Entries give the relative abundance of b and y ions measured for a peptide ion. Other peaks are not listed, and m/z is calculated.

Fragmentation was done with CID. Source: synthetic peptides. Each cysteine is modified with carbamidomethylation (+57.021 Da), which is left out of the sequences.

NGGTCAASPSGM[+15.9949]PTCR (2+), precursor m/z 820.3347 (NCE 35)
330.1408 / 21 (b4)
335.1496 / 31 (y2)
436.1973 / 6 (y3)
461.1995 / 8 (y8^2+)
490.1714 / 4 (b5)
533.2501 / 306 (y4)
561.2086 / 15 (b6)
632.2457 / 72 (b7)
655.7679 / 45 (y12^2+)
680.2855 / 35 (y5)
706.2918 / 23 (y13^2+)
719.2777 / 99 (b8)
734.8025 / 57 (y14^2+)
737.3069 / 98 (y6)
763.3132 / 48 (y15^2+)
824.3389 / 6 (y7)
903.3625 / 43 (b10)
921.3917 / 999 (y8)
960.3840 / 17 (b11)
1008.4237 / 541 (y9)
1079.4608 / 245 (y10)
1107.4193 / 174 (b12)
1150.4979 / 76 (y11)
1204.4722 / 4 (b13)
1305.5198 / 4 (b14)
1310.5286 / 56 (y12)
1465.5504 / 23 (b15)

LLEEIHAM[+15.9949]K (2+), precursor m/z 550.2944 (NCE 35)
227.1754 / 255 (b2)
251.6257 / 12 (y4^2+)
294.1482 / 80 (y2)
308.1678 / 6 (y5^2+)
356.2180 / 70 (b3)
365.1853 / 203 (y3)
368.2054 / 1 (b6^2+)
403.7240 / 1 (b7^2+)
437.2104 / 343 (y7^2+)
477.2417 / 7 (b8^2+)
485.2606 / 153 (b4)
493.7524 / 390 (y8^2+)
502.2442 / 396 (y4)
598.3447 / 71 (b5)
615.3283 / 239 (y5)
735.4036 / 202 (b6)
744.3709 / 342 (y6)
806.4407 / 103 (b7)
873.4135 / 999 (y7)
953.4761 / 105 (b8)
986.4976 / 49 (y8)

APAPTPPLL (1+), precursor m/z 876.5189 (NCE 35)
245.1860 / 1 (y2)
337.1870 / 4 (b4)
342.2387 / 39 (y3)
438.2347 / 26 (b5)
439.2915 / 999 (y4)
535.2875 / 6 (b6)
540.3392 / 22 (y5)
632.3402 / 23 (b7)
637.3920 / 421 (y6)
708.4291 / 182 (y7)
745.4243 / 235 (b8)
805.4818 / 31 (y8)

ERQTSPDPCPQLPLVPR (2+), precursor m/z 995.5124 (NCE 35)
371.2401 / 3 (y3)
414.2096 / 4 (b3)
456.2145 / 3 (b8^2+)
460.2898 / 5 (y8^2+)
515.2573 / 16 (b4)
536.2299 / 6 (b9^2+)
540.3051 / 7 (y9^2+)
581.3770 / 21 (y5)
588.8315 / 2 (y10^2+)
602.2892 / 11 (b5)
646.3450 / 15 (y11^2+)
648.7855 / 10 (b11^2+)
694.4610 / 28 (y6)
694.8714 / 28 (y12^2+)
699.3420 / 7 (b6)
738.3874 / 19 (y13^2+)
753.8539 / 19 (b13^2+)
810.3959 / 33 (b14^2+)
814.3690 / 784 (b7)
822.5196 / 9 (y7)
852.9406 / 12 (y15^2+)
911.4218 / 23 (b8)
919.5724 / 45 (y8)
930.9911 / 149 (y16^2+)
1071.4524 / 8 (b9)
1079.6030 / 2 (y9)
1176.6558 / 999 (y10)
1291.6827 / 6 (y11)
1296.5637 / 10 (b11)
1388.7355 / 18 (y12)
1409.6478 / 16 (b12)
1506.7006 / 3 (b13)
1576.8152 / 2 (y14)
1718.8530 / 8 (b15)
1815.9058 / 11 (b16)

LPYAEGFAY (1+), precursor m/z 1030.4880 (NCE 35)
374.2074 / 31 (b3)
400.1867 / 8 (y3)
445.2445 / 67 (b4)
457.2082 / 14 (y4)
574.2871 / 234 (b5)
586.2507 / 65 (y5)
631.3086 / 138 (b6)
657.2878 / 107 (y6)
778.3770 / 692 (b7)
820.3512 / 72 (y7)
849.4141 / 999 (b8)
917.4039 / 138 (y8)

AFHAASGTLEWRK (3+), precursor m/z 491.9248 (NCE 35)
147.1128 / 12 (y1)
152.1106 / 1 (y2^2+)
178.5895 / 1 (b3^2+)
214.1080 / 2 (b4^2+)
219.1128 / 72 (b2)
245.1503 / 84 (y3^2+)
293.1426 / 7 (b6^2+)
303.2139 / 29 (y2)
309.6715 / 48 (y4^2+)
356.1717 / 352 (b3)
366.2136 / 102 (y5^2+)
372.1772 / 13 (b8^2+)
416.7374 / 38 (y6^2+)
427.2088 / 126 (b4)
445.2481 / 34 (y7^2+)
489.2932 / 1 (y3)
498.2459 / 30 (b5)
524.2827 / 315 (y9^2+)
559.8013 / 999 (y10^2+)
585.2780 / 31 (b6)
586.2802 / 9 (b11^2+)
618.3358 / 358 (y4)
628.3307 / 940 (y11^2+)
642.2994 / 29 (b7)
664.3307 / 119 (b12^2+)
701.8649 / 38 (y12^2+)
731.4199 / 90 (y5)
743.3471 / 135 (b8)
832.4676 / 11 (y6)
856.4312 / 23 (b9)
889.4890 / 12 (y7)
976.5211 / 18 (y8)
985.4738 / 25 (b10)
1047.5582 / 24 (y9)
1118.5953 / 5 (y10)
1171.5531 / 1 (b11)

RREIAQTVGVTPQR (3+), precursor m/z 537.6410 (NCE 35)
157.1084 / 20 (b2^2+)
175.1190 / 99 (y1)
200.6188 / 28 (y3^2+)
221.6297 / 117 (b3^2+)
251.1426 / 23 (y4^2+)
278.1717 / 36 (b4^2+)
303.1775 / 15 (y2)
313.6903 / 98 (b5^2+)
329.1876 / 12 (y6^2+)
377.7196 / 178 (b6^2+)
378.7218 / 26 (y7^2+)
400.2303 / 204 (y3)
428.2434 / 265 (b7^2+)
442.2521 / 96 (b3)
477.7776 / 242 (b8^2+)
493.2749 / 31 (y9^2+)
501.2780 / 258 (y4)
506.2883 / 324 (b9^2+)
528.7935 / 185 (y10^2+)
555.8226 / 112 (b10^2+)
585.3355 / 110 (y11^2+)
600.3464 / 160 (y5)
606.3464 / 399 (b11^2+)
626.3733 / 34 (b5)
649.8568 / 11 (y12^2+)
654.8727 / 26 (b12^2+)
657.3679 / 999 (y6)
718.9020 / 620 (b13^2+)
727.9073 / 168 (y13^2+)
754.4318 / 55 (b6)
756.4363 / 239 (y7)
855.4796 / 12 (b7)
857.4839 / 141 (y8)
954.5479 / 5 (b8)
985.5425 / 20 (y9)
1011.5694 / 8 (b9)
1056.5796 / 15 (y10)
1110.6378 / 4 (b10)
1169.6637 / 62 (y11)
1211.6855 / 1 (b11)
1298.7063 / 8 (y12)
1436.7969 / 1 (b13)

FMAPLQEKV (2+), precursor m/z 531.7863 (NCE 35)
246.1812 / 44 (y2)
252.1448 / 46 (y4^2+)
279.1162 / 469 (b2)
350.1533 / 293 (b3)
357.2133 / 31 (y6^2+)
375.2238 / 35 (y3)
392.7318 / 149 (y7^2+)
447.2061 / 9 (b4)
458.2520 / 45 (y8^2+)
473.2468 / 129 (b8^2+)
503.2824 / 138 (y4)
560.2901 / 26 (b5)
616.3665 / 19 (y5)
688.3487 / 48 (b6)
713.4192 / 697 (y6)
784.4564 / 999 (y7)
817.3913 / 88 (b7)
915.4968 / 27 (y8)
945.4863 / 26 (b8)

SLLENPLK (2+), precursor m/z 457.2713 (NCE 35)
147.1128 / 11 (y1)
201.1234 / 304 (b2)
236.1499 / 1 (y4^2+)
260.1969 / 3 (y2)
314.2074 / 74 (b3)
357.2133 / 120 (y6^2+)
357.2496 / 120 (y3)
413.7553 / 16 (y7^2+)
443.2500 / 33 (b4)
471.2926 / 61 (y4)
557.2930 / 13 (b5)
600.3351 / 232 (y5)
654.3457 / 3 (b6)
713.4192 / 999 (y6)
767.4298 / 28 (b7)
826.5033 / 1 (y7)

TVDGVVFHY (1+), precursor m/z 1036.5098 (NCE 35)
316.1503 / 5 (b3)
319.1401 / 109 (y2)
373.1718 / 5 (b4)
466.2085 / 229 (y3)
472.2402 / 9 (b5)
565.2769 / 176 (y4)
571.3086 / 25 (b6)
664.3453 / 34 (y5)
718.3770 / 48 (b7)
721.3668 / 408 (y6)
836.3937 / 159 (y7)
855.4359 / 999 (b8)
935.4622 / 10 (y8)

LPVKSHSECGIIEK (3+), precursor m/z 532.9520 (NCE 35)
195.1234 / 1 (y3^2+)
211.1441 / 39 (b2)
219.6574 / 1 (b4^2+)
276.1554 / 22 (y2)
310.2125 / 26 (b3)
331.7029 / 27 (b6^2+)
360.1915 / 53 (y6^2+)
375.2189 / 32 (b7^2+)
389.2395 / 48 (y3)
424.7128 / 8 (y7^2+)
438.3075 / 18 (b4)
439.7402 / 73 (b8^2+)
468.2288 / 59 (y8^2+)
502.3235 / 15 (y4)
519.7555 / 41 (b9^2+)
525.3395 / 4 (b5)
536.7582 / 2 (y9^2+)
548.2662 / 33 (b10^2+)
559.3450 / 51 (y5)
580.2742 / 99 (y10^2+)
604.8082 / 121 (b11^2+)
644.3217 / 232 (y11^2+)
661.3503 / 97 (b12^2+)
662.3984 / 61 (b6)
693.8559 / 411 (y12^2+)
719.3756 / 163 (y6)
725.8716 / 150 (b13^2+)
742.3823 / 999 (y13^2+)
749.4304 / 4 (b7)
848.4182 / 43 (y7)
878.4730 / 7 (b8)
935.4503 / 47 (y8)
1038.5037 / 1 (b9)
1072.5092 / 5 (y9)
1095.5251 / 6 (b10)
1159.5413 / 16 (y10)
1208.6093 / 7 (b11)
1287.6361 / 1 (y11)
1321.6932 / 1 (b12)

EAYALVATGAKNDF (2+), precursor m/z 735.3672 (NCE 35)
281.1132 / 80 (y2)
364.1503 / 32 (b3)
395.1561 / 101 (y3)
412.2009 / 4 (y8^2+)
435.1874 / 66 (b4)
518.2771 / 35 (y10^2+)
523.2511 / 399 (y4)
538.2928 / 18 (b11^2+)
548.2715 / 212 (b5)
553.7957 / 6 (y11^2+)
594.2882 / 164 (y5)
595.3142 / 93 (b12^2+)
635.3273 / 127 (y12^2+)
647.3399 / 430 (b6)
651.3097 / 644 (y6)
652.8277 / 999 (b13^2+)
670.8459 / 11 (y13^2+)
718.3770 / 561 (b7)
752.3574 / 640 (y7)
819.4247 / 334 (b8)
823.3945 / 707 (y8)
876.4462 / 103 (b9)
922.4629 / 391 (y9)
947.4833 / 409 (b10)
1035.5470 / 123 (y10)
1075.5782 / 265 (b11)
1106.5841 / 87 (y11)
1189.6212 / 217 (b12)
1269.6473 / 21 (y12)
1304.6481 / 185 (b13)
1340.6844 / 2 (y13)

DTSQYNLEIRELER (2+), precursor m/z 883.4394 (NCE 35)
304.1139 / 4 (b3)
304.1616 / 4 (y2)
417.2456 / 35 (y3)
432.1725 / 4 (b4)
529.3036 / 16 (y8^2+)
546.2882 / 29 (y4)
586.3251 / 9 (y9^2+)
595.2358 / 9 (b5)
667.8568 / 12 (y10^2+)
675.3203 / 5 (b11^2+)
702.3893 / 11 (y5)
709.2787 / 6 (b6)
731.8622 / 16 (b12^2+)
731.8860 / 16 (y11^2+)
775.4021 / 37 (y12^2+)
796.3835 / 2 (b13^2+)
815.4734 / 78 (y6)
822.3629 / 22 (b7)
825.9259 / 999 (y13^2+)
944.5160 / 7 (y7)
951.4054 / 7 (b8)
1057.6000 / 9 (y8)
1064.4895 / 5 (b9)
1171.6429 / 7 (y9)
1220.5906 / 16 (b10)
1334.7063 / 3 (y10)
1349.6332 / 31 (b11)
1462.7173 / 15 (b12)
1462.7649 / 15 (y11)
1549.7969 / 1 (y12)
1591.7599 / 96 (b13)

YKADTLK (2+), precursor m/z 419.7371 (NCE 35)
147.1128 / 60 (y1)
260.1969 / 24 (y2)
274.1579 / 19 (y5^2+)
290.1423 / 17 (b5^2+)
292.1656 / 191 (b2)
338.2054 / 95 (y6^2+)
361.2445 / 216 (y3)
363.2027 / 87 (b3)
476.2715 / 75 (y4)
478.2296 / 162 (b4)
547.3086 / 999 (y5)
579.2773 / 68 (b5)
675.4036 / 115 (y6)
692.3614 / 105 (b6)